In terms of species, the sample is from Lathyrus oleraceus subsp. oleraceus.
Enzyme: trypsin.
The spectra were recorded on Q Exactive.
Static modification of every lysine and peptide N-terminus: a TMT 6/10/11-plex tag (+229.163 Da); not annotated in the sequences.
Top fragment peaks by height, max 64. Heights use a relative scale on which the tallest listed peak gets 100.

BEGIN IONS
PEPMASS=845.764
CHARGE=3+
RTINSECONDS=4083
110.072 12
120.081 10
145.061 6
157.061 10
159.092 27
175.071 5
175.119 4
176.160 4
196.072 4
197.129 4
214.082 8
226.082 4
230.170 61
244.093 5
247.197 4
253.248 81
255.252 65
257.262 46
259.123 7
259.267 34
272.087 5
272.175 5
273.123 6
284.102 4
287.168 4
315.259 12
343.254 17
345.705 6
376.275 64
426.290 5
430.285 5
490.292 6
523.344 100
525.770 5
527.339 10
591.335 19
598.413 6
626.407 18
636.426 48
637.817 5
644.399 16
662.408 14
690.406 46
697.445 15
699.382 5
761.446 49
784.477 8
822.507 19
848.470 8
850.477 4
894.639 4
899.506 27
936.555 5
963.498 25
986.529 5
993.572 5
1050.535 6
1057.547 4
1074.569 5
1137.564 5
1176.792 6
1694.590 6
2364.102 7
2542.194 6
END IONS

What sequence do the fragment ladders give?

The uncharged mass of the precursor at m/z 845.764 (3+) is 2534.270 Da.

With water plus a proton (19.018) as the starting point, the y ladder from the C-terminus reads:
y1 376.275: +357.257 = K(+229.16)
y2 523.344: +147.069 = F
y3 636.426: +113.082 = L/I
y4 822.507: +186.081 = W
y5 936.555: +114.048 = N
y6 993.572: +57.017 = G
Remainder from the last y ion to MH+: 1541.71 = an unresolved gap

b ladder from the N-terminus, baseline proton = 1.007:
b1 343.254: +342.247 = L/I with the terminal +229.16
b2 490.292: +147.038 = M(+15.99)
b3 591.335: +101.043 = T
b4 690.406: +99.071 = V
b5 761.446: +71.040 = A
b6 848.470: +87.024 = S
b7 963.498: +115.028 = D
b8 1050.535: +87.037 = S
b9 1137.564: +87.029 = S

From b 1137.564, y 993.572 and the neutral mass: 405.15 = an unresolved gap

So far the sequence reads LM[+15.9949]TVASDSS<405.15>GNWLFK, with masses in place of the unread parts. Leu and Ile weigh the same, so both are written L.

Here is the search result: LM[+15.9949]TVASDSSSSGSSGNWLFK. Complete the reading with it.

Gap 405.15 -> SSGSS (405.150)
Calculated mass 2534.273 Da; observed 2534.270 Da.

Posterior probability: 99%
Assignments:
mz,ion
376.275,y1
523.344,y2
636.426,y3
822.507,y4
936.555,y5
993.572,y6
343.254,b1
490.292,b2
591.335,b3
690.406,b4
761.446,b5
848.470,b6
963.498,b7
1050.535,b8
1137.564,b9
426.290,b2-CH4SO
527.339,b3-CH4SO
626.407,b4-CH4SO
697.445,b5-CH4SO
784.477,b6-CH4SO
899.506,b7-CH4SO
986.529,b8-CH4SO
315.259,a1
662.408,a4
145.061,int SG
157.061,int SS-H2O
175.071,int SS
120.081,imm. F
159.092,imm. W
230.170,intact tag